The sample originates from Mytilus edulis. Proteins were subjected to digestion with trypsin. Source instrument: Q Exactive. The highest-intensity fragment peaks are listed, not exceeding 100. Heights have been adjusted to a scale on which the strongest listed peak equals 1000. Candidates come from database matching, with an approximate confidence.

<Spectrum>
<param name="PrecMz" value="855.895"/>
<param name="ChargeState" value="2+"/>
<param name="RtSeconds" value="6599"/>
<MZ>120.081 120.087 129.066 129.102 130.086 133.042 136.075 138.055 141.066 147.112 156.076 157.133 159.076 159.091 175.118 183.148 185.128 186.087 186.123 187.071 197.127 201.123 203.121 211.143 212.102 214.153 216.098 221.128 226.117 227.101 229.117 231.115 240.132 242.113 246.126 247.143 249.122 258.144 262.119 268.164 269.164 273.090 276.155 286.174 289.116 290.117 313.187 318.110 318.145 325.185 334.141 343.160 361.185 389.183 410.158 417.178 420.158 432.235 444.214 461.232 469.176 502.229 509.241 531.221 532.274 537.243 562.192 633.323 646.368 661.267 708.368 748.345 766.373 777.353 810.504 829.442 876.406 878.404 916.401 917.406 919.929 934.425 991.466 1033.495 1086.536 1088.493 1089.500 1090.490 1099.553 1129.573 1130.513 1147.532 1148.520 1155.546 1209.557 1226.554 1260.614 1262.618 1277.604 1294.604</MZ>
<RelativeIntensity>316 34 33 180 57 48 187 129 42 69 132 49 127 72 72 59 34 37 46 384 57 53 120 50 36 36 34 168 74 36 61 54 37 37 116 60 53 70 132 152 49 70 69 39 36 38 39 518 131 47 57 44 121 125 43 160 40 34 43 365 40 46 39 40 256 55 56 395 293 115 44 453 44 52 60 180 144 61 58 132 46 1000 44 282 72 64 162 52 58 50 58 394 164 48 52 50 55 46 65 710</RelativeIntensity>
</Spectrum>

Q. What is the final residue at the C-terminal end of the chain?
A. Lysine (K)

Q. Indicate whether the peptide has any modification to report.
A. No reportable modification.

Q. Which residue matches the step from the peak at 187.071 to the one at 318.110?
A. The residue mass of methionine (M) is 131.040, which matches the gap of 131.039.

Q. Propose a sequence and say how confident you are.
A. GEMVFNVWDTAGQEK 99%

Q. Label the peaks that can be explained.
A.
120.081: immonium F
129.066: int AG
129.102: y(1)-H2O
130.086: y(1)-NH3
147.112: y(1)
159.076: a(2)
159.091: immonium W
186.087: int GQ
187.071: b(2)
203.121: int MV-CO
231.115: int MV
247.143: int VF
258.144: y(2)-H2O
262.119: int FN
276.155: y(2)
290.117: a(3)
318.110: b(3)
361.185: int VFN
389.183: a(4)
417.178: b(4)
461.232: y(4)
502.229: int VWDT
532.274: y(5)
633.323: y(6)
661.267: b(6)-NH3
748.345: y(7)
777.353: b(7)
917.406: y(8)-NH3
934.425: y(8)
1033.495: y(9)
1130.513: y(10)-NH3
1147.532: y(10)
1294.604: y(11)